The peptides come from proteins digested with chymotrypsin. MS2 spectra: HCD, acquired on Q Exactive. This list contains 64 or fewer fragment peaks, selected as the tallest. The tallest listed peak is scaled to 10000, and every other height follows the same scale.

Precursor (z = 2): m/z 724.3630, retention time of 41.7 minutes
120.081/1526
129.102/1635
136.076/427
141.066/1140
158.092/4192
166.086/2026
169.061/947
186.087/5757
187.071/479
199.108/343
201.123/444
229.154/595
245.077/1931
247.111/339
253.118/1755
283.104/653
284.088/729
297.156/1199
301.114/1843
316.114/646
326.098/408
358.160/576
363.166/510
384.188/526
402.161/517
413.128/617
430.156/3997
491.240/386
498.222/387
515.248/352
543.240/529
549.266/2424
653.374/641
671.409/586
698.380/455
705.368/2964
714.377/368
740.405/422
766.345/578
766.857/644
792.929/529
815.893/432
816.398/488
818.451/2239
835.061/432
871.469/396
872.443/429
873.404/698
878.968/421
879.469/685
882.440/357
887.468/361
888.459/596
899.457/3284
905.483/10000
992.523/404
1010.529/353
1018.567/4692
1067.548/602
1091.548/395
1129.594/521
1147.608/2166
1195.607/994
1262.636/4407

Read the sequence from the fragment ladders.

The precursor m/z of 724.3630 at charge 2+ translates to a neutral mass of 1446.711 Da.

y ladder, read from the C-terminal end, beginning with water plus a proton (19.018):
y1 166.086: +147.068 = F
y2 253.118: +87.032 = S
y 549.266: +296.148 = an unread stretch
y 705.368: +156.102 = R
y 818.451: +113.083 = L/I
y 905.483: +87.032 = S
y 1018.567: +113.084 = L/I
y 1147.608: +129.041 = E
y 1262.636: +115.028 = D
Taking the last y ion from MH+ leaves 185.08 = possibly A + N, or G + Q (order not shown)

Reading from the N-terminal end, the b series starts at a proton (1.007):
b2 186.087: +185.080 = possibly A + N, or G + Q (order not shown)
b3 301.114: +115.027 = D
b4 430.156: +129.042 = E
b5 543.240: +113.084 = L/I
b 899.457: +356.217 = an unread stretch
b 1067.548: +168.091 = possibly A + P (order not shown)
b 1195.607: +128.059 = Q
The gap from the last b ion to the whole peptide (MH+, less water) is 234.10, which corresponds to possibly A + Y, or F + S, or H + P (order not shown)

Combined: [185.080]DELSLR[168.091]QSF. These steps give only the mass of each gap. Mass does not tell L from I, so L stands for either.

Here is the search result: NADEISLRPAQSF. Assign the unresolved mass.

The gap of 185.080 is NA, calculated 185.080.
The gap of 168.091 is PA, calculated 168.090.
The whole peptide comes to 1446.710 Da, against 1446.711 measured.

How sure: near certain
Peaks accounted for:
mz,ion
905.483,y8
186.087,b2
1018.567,y9
1262.636,y11
158.092,a2
430.156,b4
899.457,b8
705.368,y6
549.266,y5
818.451,y7
1147.608,y10
166.086,y1
245.077,internal-DE
301.114,b3
253.118,y2
120.081,imm F
297.156,internal-PAQ
1195.607,b11
169.061,b2-17
284.088,b3-17
283.104,b3-18
316.114,internal-ADE
413.128,b4-17
1067.548,b10
888.459,y8-17
358.160,internal-DEI
543.240,b5
384.188,internal-PAQS
1129.594,y10-18
402.161,a4
363.166,y3-18
187.071,internal-AD
201.123,internal-IS
887.468,y8-18
515.248,a5